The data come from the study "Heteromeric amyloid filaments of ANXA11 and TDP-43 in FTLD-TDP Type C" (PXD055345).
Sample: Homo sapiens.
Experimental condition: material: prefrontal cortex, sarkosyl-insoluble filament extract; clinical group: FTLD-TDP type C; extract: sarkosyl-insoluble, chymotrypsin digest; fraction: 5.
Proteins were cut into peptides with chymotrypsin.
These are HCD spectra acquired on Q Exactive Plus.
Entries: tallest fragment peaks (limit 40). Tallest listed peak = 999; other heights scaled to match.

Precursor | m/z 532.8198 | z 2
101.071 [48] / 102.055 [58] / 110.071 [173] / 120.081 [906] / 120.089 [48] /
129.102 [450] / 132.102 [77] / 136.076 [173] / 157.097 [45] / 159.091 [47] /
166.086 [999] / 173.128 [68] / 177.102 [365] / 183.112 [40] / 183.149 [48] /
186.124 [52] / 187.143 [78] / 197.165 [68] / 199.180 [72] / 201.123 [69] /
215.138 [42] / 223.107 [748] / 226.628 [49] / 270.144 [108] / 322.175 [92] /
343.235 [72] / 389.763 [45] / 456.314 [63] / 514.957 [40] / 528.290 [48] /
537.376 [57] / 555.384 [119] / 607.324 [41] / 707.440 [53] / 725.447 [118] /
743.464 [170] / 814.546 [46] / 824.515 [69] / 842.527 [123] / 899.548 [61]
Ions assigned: y1 166.086; y2 223.107; y3 322.175; b3 343.235; b4 456.314; b5 555.384; b7 743.464; b8 842.527; b9 899.548; b5-H2O 537.376; b7-H2O 725.447; b8-H2O 824.515; internal VG-CO 129.102; internal VG 157.097; internal TV-CO 173.128; internal TV-H2O 183.112; internal LT-CO 187.143; internal TV 201.123; internal LT 215.138; imm(F) 120.081
Potential peptides:
1. KLTIVSTVGF - 99%
Modified residues: none
Elemental formula: C50H85N11O14
Theoretical neutral mass: 1063.6277 Da
Precursor mass error: -2.5 ppm
Cleavages seen: 6 of 9
Source protein: Septin-6 (SEPTIN6, Q14141)
Protein positions: 96-105
Organism: Homo sapiens
Neutral mass: 1063.625 Da
Residues whose order the peaks leave open: K1-T3, S6-T7